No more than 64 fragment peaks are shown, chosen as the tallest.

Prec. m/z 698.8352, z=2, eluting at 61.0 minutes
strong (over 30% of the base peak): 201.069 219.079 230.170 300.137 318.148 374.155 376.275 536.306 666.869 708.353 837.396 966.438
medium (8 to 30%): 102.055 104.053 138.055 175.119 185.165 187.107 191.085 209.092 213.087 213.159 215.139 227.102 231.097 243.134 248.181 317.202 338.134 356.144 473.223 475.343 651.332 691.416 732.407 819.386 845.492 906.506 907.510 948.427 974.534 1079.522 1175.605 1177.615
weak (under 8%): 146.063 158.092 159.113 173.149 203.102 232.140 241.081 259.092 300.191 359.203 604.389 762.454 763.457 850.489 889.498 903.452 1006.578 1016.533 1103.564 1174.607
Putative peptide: MSVIEEGDC(+57.02)K(+229.16)
Chance of being right: 0.99
Calculated mass: 1395.6577 Da | Mass error: -1.3 ppm | Share of listed intensity explained: 60% | Cleavages seen: 8 of 9 | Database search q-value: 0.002 | Protein match: Glycogen phosphorylase, brain form (Pygb, Q8CI94) | Location: 429-438 | Organism: Mus musculus | Precursor neutral mass: 1395.656 Da
Interpreted peaks: 102.055 -> imm. E, 104.053 -> imm. M, 159.113 -> internal-SV-CO, 185.165 -> internal-VI-CO, 187.107 -> internal-SV, 191.085 -> a2, 201.069 -> b2-H2O, 213.159 -> internal-VI, 215.139 -> internal-IE-CO, 219.079 -> b2, 230.170 -> intact tag, 231.097 -> internal-EE-CO, 241.081 -> internal-EE-H2O, 243.134 -> internal-IE, 259.092 -> internal-EE, 300.137 -> b3-H2O, 300.191 -> internal-SVI, 318.148 -> b3, 376.275 -> y1, 536.306 -> y2, 651.332 -> y3, 708.353 -> y4, 819.386 -> y5-H2O, 837.396 -> y5, 948.427 -> y6-H2O, 966.438 -> y6, 1079.522 -> y7

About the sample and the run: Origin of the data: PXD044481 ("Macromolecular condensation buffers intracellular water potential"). Taxonomy: Mus musculus. Sample details: material: primary lung fibroblasts; tmt channels: control, hypoosmotic, hyperosmotic, low temperature, high temperature (duplicates) mixed in one run. The peptides result from digestion with trypsin. Fragmentation was carried out by HCD, with Q Exactive as the instrument.